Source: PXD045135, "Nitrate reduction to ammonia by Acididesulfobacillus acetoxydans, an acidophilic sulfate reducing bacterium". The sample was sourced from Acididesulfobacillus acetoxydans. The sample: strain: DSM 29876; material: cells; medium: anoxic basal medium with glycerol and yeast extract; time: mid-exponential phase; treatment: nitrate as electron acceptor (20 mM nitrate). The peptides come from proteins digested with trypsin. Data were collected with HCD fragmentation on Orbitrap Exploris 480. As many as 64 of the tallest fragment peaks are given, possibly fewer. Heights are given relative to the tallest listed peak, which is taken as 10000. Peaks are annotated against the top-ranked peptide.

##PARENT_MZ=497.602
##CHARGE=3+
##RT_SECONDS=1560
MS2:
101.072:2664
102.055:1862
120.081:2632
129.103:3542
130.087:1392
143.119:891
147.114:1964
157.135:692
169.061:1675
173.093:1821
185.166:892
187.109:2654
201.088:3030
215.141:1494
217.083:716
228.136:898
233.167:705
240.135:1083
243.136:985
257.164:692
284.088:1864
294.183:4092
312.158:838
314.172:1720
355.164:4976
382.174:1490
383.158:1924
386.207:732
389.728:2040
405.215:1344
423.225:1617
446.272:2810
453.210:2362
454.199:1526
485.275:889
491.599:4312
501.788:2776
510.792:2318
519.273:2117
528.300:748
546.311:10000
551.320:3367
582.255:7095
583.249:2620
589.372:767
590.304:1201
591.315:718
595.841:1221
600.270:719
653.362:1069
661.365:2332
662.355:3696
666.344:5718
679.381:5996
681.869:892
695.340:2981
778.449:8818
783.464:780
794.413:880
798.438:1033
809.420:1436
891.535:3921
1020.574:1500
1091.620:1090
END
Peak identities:
101.072: a1
102.055: imm(E)
120.081: imm(F)
129.103: y1-H2O
130.087: y1-NH3
147.114: y1
169.061: b2-NH3
173.093: internal AE-CO
201.088: internal AE
215.141: internal EI-CO
228.136: internal VQ
243.136: internal EI
257.164: internal QK
284.088: b3-NH3
294.183: y2
314.172: internal AEI
382.174: b4-H2O
383.158: b4-NH3
386.207: internal QKE
389.728: y6(2+)
405.215: y3-H2O
423.225: y3
446.272: y7(2+)
453.210: b5-H2O
454.199: b5-NH3
485.275: internal VQKE
491.599: prec-H2O(3+)
501.788: y8-H2O(2+)
510.792: y8(2+)
546.311: y9(2+)
551.320: y4
582.255: b6-H2O
590.304: b11-H2O(2+)
595.841: y10(2+)
600.270: b6
653.362: y11(2+)
661.365: y5-H2O
662.355: y5-NH3
679.381: y5
681.869: y12(2+)
695.340: b7-H2O
778.449: y6
794.413: b8-H2O
891.535: y7
1020.574: y8
1091.620: y9
Proposed peptides: {"QGDVAEIVQKEFK": "99%"}
PTMs: none; Share of listed intensity explained: 80%; Bonds covered: 12 of 12; Protein match: NADH:ubiquinone reductase (H+-translocating) (DEACI_0615, A0A8S0WF70); Organism: Acididesulfobacillus acetoxydans; Precursor neutral mass: 1489.784 Da; Order taken from the database: none